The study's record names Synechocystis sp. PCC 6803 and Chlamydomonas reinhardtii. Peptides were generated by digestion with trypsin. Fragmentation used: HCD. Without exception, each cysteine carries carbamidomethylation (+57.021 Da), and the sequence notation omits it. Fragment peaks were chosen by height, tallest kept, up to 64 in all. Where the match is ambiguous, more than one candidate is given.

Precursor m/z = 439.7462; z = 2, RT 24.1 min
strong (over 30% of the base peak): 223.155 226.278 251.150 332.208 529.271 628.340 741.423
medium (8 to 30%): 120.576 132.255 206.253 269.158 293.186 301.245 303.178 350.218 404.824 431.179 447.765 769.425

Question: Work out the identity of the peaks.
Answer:
| m/z | ion |
|---|---|
| 223.155 | a2 |
| 251.150 | b2 |
| 303.178 | y3 |
| 332.208 | b3-H2O |
| 350.218 | b3 |
| 529.271 | y5 |
| 628.340 | y6 |
| 741.423 | y7 |

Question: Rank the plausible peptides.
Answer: HLVPEGAR
Assignment confidence: 0.99

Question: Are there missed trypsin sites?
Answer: None.

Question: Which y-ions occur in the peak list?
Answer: y3, y5, y6 and y7.

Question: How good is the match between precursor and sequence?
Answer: The m/z calculates to 439.7458, so the error is +1.0 ppm.